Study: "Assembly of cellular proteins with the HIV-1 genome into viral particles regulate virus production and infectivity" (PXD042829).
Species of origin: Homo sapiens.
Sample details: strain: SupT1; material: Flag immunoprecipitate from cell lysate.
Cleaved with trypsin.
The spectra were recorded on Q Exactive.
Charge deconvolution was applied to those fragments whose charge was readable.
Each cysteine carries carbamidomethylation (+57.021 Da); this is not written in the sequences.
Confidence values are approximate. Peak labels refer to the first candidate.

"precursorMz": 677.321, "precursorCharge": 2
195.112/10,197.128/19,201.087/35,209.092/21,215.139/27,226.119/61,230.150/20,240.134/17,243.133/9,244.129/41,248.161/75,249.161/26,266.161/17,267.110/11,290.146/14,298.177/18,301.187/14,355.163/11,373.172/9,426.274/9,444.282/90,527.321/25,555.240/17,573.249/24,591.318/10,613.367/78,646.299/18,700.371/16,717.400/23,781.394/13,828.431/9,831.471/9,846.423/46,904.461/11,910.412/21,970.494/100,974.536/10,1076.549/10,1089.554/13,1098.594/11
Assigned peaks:
201.09,b2
230.15,y2-H2O
248.16,y2
298.18,internal PVT
355.16,internal EDK-H2O
373.17,internal EDK
426.27,y4-H2O
444.28,y4
527.32,y5-CH4SO
555.24,b5-H2O
573.25,b5
591.32,y5
781.39,y6
974.54,y8-CH4SO
1089.55,y9-CH4SO
Call: AEDKEW(+3.99)M(+15.99)PVTK
Conf.: 90%
Calculated mass: 1352.6282 Da; Explained intensity: 37%; Bond coverage: 5 of 10; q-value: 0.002; Species: Homo sapiens; Neutral mass: 1352.627 Da; Order not fixed by the main ion series: A1-E2, D3-E5, P8-V9, T10-K11